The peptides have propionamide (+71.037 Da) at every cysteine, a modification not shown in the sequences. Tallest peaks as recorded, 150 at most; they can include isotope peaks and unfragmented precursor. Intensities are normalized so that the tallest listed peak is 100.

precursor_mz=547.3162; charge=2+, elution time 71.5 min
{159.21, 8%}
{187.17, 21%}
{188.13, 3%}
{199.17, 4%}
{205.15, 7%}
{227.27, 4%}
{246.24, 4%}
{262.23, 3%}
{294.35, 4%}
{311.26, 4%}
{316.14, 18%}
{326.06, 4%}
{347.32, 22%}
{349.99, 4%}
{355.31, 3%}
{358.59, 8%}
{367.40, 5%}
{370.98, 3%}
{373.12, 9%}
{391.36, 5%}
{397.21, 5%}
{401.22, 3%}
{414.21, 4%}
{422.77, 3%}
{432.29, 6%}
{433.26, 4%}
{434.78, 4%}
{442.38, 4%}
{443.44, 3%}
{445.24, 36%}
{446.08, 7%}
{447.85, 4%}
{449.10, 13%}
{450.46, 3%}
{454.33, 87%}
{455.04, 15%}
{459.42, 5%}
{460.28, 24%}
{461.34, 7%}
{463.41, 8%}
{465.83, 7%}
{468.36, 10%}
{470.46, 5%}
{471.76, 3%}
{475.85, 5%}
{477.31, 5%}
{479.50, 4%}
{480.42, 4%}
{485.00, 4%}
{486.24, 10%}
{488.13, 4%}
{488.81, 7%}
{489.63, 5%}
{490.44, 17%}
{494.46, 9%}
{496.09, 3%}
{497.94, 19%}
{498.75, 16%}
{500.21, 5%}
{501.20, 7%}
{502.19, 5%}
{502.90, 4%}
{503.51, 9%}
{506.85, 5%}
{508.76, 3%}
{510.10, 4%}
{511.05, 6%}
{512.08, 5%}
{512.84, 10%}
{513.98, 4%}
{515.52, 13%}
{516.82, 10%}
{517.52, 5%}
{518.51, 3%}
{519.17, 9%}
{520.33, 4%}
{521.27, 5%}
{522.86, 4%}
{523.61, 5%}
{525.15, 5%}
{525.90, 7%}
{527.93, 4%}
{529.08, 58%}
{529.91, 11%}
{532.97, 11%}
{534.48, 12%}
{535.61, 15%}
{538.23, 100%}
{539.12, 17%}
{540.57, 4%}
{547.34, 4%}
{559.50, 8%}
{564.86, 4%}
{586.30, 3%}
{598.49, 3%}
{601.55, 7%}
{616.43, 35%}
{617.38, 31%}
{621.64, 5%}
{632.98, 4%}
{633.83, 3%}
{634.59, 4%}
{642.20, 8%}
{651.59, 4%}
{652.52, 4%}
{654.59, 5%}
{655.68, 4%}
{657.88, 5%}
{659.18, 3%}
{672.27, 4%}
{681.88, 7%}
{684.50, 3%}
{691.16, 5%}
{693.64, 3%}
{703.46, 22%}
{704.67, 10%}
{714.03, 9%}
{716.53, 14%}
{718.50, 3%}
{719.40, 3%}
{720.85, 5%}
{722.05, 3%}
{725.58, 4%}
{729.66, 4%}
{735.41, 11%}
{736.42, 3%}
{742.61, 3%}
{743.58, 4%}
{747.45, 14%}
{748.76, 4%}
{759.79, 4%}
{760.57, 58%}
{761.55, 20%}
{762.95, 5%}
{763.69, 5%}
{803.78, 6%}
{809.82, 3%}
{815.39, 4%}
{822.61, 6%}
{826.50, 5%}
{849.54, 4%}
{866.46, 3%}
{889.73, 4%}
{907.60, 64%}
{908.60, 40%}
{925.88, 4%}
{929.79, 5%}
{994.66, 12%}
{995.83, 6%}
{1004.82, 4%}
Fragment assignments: 246.24 [y2 +VK]; 347.32 [y3 +T]; 559.50 [y5 +VL]; 616.43 [y6 +G]; 703.46 [y7 +S]; 760.57 [y8 +G]; 907.60 [y9 +F]; 454.33 [y9++]; 994.66 [y10 +S]; 497.94 [y10++]; 187.17 [b2 +VS]; 747.45 [b8]; 442.38 [y4-H2O]; 598.49 [y6-H2O]; 316.14 [b3-H2O]; 159.21 [a2]; 460.28 [y4 or b5-H2O]; 538.23 [precursor-H2O++]; 761.55 [y8 iso1]; 908.60 [y9 iso1]; 995.83 [y10 iso1]
Assignment: VSFGSGVLTVK
Conf.: 0.99
Could also be: none close
Mods: none
Elemental formula: C50H84N12O15
Calculated mass: 1092.6179 Da
Matched intensity: 41%
Bond coverage: 8 of 10
Termini: one end was not made by the enzyme
Order not fixed by the main ion series: V7-L8, V10-K11

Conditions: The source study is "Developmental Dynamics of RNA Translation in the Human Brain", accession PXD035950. Taxonomy: Homo sapiens. Experimental condition: material: neurons. The protein sample was treated with trypsin for digestion. These are CID spectra acquired on LTQ Orbitrap Velos. Fragment tolerance: 0.5 m/z.